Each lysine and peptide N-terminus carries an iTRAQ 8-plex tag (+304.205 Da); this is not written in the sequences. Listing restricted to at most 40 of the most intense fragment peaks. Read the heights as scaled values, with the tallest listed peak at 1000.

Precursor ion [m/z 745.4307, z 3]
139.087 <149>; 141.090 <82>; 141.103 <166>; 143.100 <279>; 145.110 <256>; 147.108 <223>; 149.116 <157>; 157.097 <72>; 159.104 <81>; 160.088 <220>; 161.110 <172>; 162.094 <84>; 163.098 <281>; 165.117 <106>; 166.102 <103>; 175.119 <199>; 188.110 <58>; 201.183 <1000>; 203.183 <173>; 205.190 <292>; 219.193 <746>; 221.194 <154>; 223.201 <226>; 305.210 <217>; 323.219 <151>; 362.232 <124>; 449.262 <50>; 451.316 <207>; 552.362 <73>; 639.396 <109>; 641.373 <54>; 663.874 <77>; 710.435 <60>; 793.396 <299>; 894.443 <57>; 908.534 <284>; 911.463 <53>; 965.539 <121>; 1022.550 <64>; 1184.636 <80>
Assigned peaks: 451.316 is y(1) | 552.362 is y(2) | 639.396 is y(3) | 710.435 is y(4) | 908.534 is y(6) | 362.232 is b(1) | 449.262 is b(2) | 793.396 is b(6) | 894.443 is b(7) | 663.874 is b(8)^2 | 305.210 is tag ion
Putative peptide: GSTAGDTKPTASTK, probability 0.99
Chemical formula: C74[13C]21H164N25[15N]3O32; Mass error: +0.9 ppm; Matched intensity: 21%; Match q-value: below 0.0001

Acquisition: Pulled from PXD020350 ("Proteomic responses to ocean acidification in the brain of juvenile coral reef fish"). This sample is of Acanthochromis polyacanthus origin. Experimental condition: material: whole brain; time: juvenile, 5 weeks old; extract: protein, tryptic peptides, SCX fractionated; mixed channels: control and elevated CO2 (short-term, long-term, inter-generational) for sensitive and tolerant parental phenotypes. The protease here was trypsin. Acquisition was done on Q Exactive HF.